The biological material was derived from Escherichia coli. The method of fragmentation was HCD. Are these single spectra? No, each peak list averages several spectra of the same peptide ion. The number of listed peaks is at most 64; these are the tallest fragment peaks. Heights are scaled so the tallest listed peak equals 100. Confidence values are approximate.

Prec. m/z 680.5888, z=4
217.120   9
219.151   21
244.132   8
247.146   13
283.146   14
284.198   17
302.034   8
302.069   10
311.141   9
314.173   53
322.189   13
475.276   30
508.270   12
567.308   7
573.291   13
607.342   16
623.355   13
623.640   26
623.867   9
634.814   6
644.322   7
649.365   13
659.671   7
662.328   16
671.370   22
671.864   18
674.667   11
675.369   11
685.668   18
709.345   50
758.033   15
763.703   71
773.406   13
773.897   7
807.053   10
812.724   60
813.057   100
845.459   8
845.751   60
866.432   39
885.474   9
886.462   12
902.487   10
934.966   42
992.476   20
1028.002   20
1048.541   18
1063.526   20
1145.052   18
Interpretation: AIVFYAADHGESINEREHLHGTPR
Match probability: 0.90
Modifications: none
Elemental formula: C119H179N37O37
Protein: Kdo(2)-lipid A phosphoethanolamine 7''-transferase (eptB, P37661)
Residues: 457-480
Protein's organism: Escherichia coli
Stretches of unproven order: A1-I2, G10-E11, S12-L19, H20-R24
Peaks accounted for:
567.308,y5+
773.406,y13++
866.432,y15++
934.966,y16++
623.640,y16+++
992.476,y17++
1028.002,y18++
685.668,y18+++
1063.526,y19++
709.345,y19+++
1145.052,y20++
763.703,y20+++
812.724,y21+++
845.751,y22+++
284.198,b3+
219.151,internal VF-CO
247.146,internal VF
283.146,internal FY-CO
311.141,internal FY
773.897,y13++ iso1
813.057,y21+++ iso1